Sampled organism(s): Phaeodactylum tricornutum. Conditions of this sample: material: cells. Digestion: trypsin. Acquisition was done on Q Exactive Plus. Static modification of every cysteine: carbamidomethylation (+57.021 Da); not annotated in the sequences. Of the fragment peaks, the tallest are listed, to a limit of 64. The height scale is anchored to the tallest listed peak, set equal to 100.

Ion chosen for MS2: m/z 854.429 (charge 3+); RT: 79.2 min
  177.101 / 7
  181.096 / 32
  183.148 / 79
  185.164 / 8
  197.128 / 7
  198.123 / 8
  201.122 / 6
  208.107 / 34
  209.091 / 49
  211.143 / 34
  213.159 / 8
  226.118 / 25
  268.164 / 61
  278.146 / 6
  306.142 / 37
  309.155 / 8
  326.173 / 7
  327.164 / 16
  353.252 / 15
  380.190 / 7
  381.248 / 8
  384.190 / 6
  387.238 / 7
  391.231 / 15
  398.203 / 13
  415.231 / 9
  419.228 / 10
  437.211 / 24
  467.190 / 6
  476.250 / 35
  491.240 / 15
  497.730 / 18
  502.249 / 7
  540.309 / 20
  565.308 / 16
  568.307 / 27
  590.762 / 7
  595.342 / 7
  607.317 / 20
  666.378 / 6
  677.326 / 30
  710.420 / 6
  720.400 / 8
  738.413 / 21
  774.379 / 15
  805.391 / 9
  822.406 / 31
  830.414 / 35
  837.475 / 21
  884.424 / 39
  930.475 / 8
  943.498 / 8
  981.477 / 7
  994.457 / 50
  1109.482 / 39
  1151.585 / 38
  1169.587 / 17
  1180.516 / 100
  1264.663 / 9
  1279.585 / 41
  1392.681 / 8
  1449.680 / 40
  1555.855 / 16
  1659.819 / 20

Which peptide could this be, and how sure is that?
{"QPPLGFFDPLGLVADGDQEKFDR": "99%"}

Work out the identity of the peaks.
y10 1180.52; internal PL-CO 183.15; internal PLG 268.16; y8 994.46; b2-NH3 209.09; y11 1279.59; y13 1449.68; b8-H2O 884.42; y9 1109.48; b11-H2O 1151.59; b3-NH3 306.14; b5-NH3 476.25; y15^2 830.41; b2-H2O 208.11; internal PL 211.14; y6 822.41; y5-NH3 677.33; b2 226.12; y3 437.21; y15 1659.82; y8^2 497.73; b11 1169.59; y4 565.31; b4-NH3 419.23; internal PLGF 415.23; b12-H2O 1264.66; a2 198.12; internal LV 213.16; internal PLGL 381.25; y12 1392.68; internal LV-CO 185.16; y10^2 590.76; b9-H2O 981.48; internal GFFD 467.19

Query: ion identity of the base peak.
m/z 1180.516 is assigned as y10, that is, the last 10 residues (ADGDQEKFDR), charge 1+.

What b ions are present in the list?
b2 and b11.

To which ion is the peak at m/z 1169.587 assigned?
That's b11 at m/z 1169.587, in other words the first 11 residues (QPPLGFFDPLG), charge 1+.

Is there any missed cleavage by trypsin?
Missed cleavage count: 1; located after K20.